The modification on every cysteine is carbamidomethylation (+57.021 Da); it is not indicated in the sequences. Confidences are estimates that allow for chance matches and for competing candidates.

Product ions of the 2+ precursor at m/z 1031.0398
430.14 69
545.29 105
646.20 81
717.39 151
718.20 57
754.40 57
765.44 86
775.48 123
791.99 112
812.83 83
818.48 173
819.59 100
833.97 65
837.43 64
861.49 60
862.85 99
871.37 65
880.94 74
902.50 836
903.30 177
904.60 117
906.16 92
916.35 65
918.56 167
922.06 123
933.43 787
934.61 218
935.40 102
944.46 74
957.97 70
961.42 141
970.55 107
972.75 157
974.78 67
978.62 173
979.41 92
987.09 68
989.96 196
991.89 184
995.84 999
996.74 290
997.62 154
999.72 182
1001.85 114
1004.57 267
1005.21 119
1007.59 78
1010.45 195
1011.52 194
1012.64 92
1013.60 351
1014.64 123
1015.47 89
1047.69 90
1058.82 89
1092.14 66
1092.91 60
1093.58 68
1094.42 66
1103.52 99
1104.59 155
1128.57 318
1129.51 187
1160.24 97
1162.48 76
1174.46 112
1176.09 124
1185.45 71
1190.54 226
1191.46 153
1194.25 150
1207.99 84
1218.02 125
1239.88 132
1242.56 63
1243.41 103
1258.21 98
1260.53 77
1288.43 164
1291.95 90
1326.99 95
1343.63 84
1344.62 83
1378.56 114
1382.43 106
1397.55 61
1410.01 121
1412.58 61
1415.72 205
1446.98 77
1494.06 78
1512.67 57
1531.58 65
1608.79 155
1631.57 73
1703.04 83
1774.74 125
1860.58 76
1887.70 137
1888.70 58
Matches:
1. IIILDDSTSAVDTATDAAIR: 0.99
Formula: C87H149N23O34
Matched intensity: 25%
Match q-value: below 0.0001
Residues the ladder does not order: S7-T8, A10-V11, A17-R20
Fragment annotation: 430.14 (y4); 545.29 (y5 +D); 717.39 (y7 +AT); 818.48 (y8 +T); 933.43 (y9 +D); 1103.52 (y11 +AV); 1190.54 (y12 +S); 1378.56 (y14 +ST); 1608.79 (y16 +DD); 861.49 (y17^2+ +L); 974.78 (y19^2+ +II); 871.37 (b8); 1128.57 (b11 +SAV); 1415.72 (b14 +DTA); 916.35 (y9-NH3); 646.20 (y6 or y13^2+); 718.20 (y7 13C); 819.59 (y8 13C); 934.61 (y9 13C); 1129.51 (b11 13C); 1191.46 (y12 13C)

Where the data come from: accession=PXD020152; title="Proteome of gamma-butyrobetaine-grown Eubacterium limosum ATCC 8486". Species of origin: Eubacterium limosum. Experimental condition: strain: ATCC 8486; genome: CP019962.1; material: cells; treatment: gamma-butyrobetaine as growth substrate; dose: 50 mM; medium: defined anaerobic low salt medium. Proteins were digested with trypsin. Data acquired on Orbitrap Fusion. The fragment scans are low resolution (about ±0.5 m/z).